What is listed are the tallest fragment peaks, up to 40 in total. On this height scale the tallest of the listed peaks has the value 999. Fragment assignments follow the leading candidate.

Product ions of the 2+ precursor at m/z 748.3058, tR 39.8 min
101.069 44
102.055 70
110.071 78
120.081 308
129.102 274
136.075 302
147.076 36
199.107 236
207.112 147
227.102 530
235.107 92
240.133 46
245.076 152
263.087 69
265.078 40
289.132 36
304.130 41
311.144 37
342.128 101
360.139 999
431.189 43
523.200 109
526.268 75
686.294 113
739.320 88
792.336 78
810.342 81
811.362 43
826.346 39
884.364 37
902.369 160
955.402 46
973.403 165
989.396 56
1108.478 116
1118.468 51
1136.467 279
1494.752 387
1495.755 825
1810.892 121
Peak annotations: 263.087 (y(2) +ED); 360.139 (y(3) +P); 523.200 (y(4) +Y); 235.107 (b(2) +FS); 810.342 (b(7)); 973.403 (b(8) +Y); 1136.467 (b(9) +Y); 245.076 (y(2)-18); 342.128 (y(3)-18); 304.130 (b(3)-18); 792.336 (b(7)-18); 955.402 (b(8)-18); 207.112 (a(2)); 1108.478 (a(9)); 199.107 (internal-PE-28); 227.102 (internal-PE); 289.132 (internal-C(+57.02)K); 102.055 (imm. E); 120.081 (imm. F); 136.075 (imm. Y)
Potential peptides:
- FSSEC(+57.02)KAYYPED (confidence 0.99)
Mods: carbamidomethylation on C5 | Formula: C66H90N14O24S | Calculated mass: 1494.5973 Da | Bonds covered: 5 of 11 | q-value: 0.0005 | Residues the ladder does not order: F1-S2, S3-A7, E11-D12

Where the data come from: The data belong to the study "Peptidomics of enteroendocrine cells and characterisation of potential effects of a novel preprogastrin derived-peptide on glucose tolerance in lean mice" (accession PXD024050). Sample from Mus musculus. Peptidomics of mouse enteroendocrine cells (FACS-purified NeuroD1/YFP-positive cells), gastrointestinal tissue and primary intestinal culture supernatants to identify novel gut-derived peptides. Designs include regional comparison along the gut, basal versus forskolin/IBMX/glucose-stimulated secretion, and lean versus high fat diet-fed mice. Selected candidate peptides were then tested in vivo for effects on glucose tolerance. Data were acquired on peptides that had not been treated with a protease. Instrument used: Q Exactive.